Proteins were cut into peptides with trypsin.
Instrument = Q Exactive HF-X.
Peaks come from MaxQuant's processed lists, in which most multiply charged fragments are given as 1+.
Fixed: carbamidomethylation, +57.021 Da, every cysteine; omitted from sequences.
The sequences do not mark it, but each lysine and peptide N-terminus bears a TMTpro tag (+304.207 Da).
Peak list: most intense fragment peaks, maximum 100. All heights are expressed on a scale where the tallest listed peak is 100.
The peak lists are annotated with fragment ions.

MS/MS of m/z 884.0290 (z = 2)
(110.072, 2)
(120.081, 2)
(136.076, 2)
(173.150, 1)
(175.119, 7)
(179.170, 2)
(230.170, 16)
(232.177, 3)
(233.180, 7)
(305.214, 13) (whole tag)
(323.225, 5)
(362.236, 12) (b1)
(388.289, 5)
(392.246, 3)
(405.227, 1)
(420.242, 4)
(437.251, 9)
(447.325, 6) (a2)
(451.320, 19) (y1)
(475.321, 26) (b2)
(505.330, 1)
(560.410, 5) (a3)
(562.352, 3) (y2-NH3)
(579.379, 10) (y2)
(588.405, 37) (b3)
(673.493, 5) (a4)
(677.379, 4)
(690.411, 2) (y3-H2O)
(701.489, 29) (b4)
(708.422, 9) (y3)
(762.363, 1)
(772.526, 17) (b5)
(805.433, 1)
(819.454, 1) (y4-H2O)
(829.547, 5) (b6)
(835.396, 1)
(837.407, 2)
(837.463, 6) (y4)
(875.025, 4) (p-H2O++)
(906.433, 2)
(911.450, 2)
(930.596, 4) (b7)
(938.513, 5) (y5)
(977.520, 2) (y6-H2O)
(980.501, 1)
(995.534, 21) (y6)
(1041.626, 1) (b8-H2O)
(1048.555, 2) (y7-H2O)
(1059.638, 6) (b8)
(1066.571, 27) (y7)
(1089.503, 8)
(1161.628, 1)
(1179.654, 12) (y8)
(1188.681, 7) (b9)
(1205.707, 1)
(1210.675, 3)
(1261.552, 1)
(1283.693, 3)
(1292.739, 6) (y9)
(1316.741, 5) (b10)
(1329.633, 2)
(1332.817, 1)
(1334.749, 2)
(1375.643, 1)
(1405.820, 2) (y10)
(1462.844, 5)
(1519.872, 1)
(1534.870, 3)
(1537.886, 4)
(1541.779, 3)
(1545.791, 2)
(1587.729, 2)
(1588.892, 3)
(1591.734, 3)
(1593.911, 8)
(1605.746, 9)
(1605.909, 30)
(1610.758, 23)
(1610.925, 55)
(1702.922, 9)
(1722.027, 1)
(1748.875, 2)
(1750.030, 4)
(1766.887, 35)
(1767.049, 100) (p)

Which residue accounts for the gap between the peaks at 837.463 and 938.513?
That is a gap of 101.050, so it matches threonine (T) (residue mass 101.048).

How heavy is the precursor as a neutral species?
1766.043 Da, calculated as (m/z − 1.00728) × 2.

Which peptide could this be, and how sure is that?
GLLIAGTEEQK
Conf.: 99%

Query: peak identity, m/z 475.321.
The peak at m/z 475.321 is the ion b2, which here means the first 2 residues (GL), charge 1+.